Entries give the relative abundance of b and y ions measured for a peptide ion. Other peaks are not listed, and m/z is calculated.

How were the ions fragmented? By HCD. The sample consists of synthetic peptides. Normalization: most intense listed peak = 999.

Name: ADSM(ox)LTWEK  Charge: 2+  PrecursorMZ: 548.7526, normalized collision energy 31
147.113 385 y1
187.071 478 b2
274.103 155 b3
276.155 297 y2
412.205 76 y6++
421.139 94 b4
455.721 243 y7++
462.235 533 y3
513.234 25 y8++
534.223 48 b5
563.282 874 y4
635.271 34 b6
676.366 999 y5
823.402 232 y6
910.434 606 y7
1025.461 195 y8

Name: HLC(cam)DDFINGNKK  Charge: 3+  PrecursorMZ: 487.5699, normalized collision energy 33
147.113 252 y1
251.150 350 b2
275.208 111 y2
280.661 43 y5++
337.203 42 y6++
389.251 61 y3
410.737 65 y7++
411.181 82 b3
446.272 269 y4
560.315 999 y5
605.780 39 y10++
641.235 943 b5
673.399 230 y6
788.303 755 b6
901.387 40 b7

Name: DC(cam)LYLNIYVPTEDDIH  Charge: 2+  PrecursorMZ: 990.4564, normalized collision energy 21
156.077 46 y1
276.065 68 b2
389.149 131 b3
499.215 26 y4
552.212 162 b4
665.296 120 b5
729.305 27 y6
779.339 86 b6
826.358 999 y7
892.423 317 b7
925.426 261 y8
1055.487 110 b8
1088.490 391 y9
1154.555 165 b9
1201.573 109 y10
1315.616 122 y11
1428.701 55 y12